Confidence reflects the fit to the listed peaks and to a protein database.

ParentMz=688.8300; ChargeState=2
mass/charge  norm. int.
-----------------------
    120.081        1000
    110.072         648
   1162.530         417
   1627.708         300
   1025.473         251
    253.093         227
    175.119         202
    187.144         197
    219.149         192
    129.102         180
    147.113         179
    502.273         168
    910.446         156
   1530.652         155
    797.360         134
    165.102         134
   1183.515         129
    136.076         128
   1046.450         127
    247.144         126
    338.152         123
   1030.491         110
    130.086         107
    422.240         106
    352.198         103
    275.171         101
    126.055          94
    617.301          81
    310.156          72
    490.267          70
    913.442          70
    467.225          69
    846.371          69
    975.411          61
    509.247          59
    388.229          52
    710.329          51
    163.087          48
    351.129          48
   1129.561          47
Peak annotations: 147.113 y1+; 275.171 y3+; 422.240 y4+; 710.329 y6+; 797.360 y7+; 910.446 y8+; 1025.473 y9+; 1162.530 y10+; 352.198 b3+; 467.225 b4+; 129.102 y1-H2O+; 130.086 y1-NH3+; 187.144 a2+; 253.093 int. HD; 110.072 immonium H; 120.081 immonium F
Peptide call: TLHDLSC(+57.02)QFGAK, 90%
PTMs: carbamidomethylation on C7 | Chemical formula: C59H93N17O19S | Theoretical neutral mass: 1375.6554 Da | Precursor mass error: -7.3 ppm | Share of listed intensity explained: 60% | Order taken from the database: T1-L2, C7-Q8, G10-A11

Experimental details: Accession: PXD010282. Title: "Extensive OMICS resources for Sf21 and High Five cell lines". Organisms in this study: Spodoptera frugiperda and Trichoplusia ni. The sample: strain: Sf21; material: cells; extract: tryptic peptides, high pH reversed-phase prefractionated; method: MaxQuant Andromeda peak list, HCD FTMS. Digestion of the proteins employed trypsin. These are deconvoluted peaks, so an ion of higher charge, the precursor included, can appear at its 1+ m/z.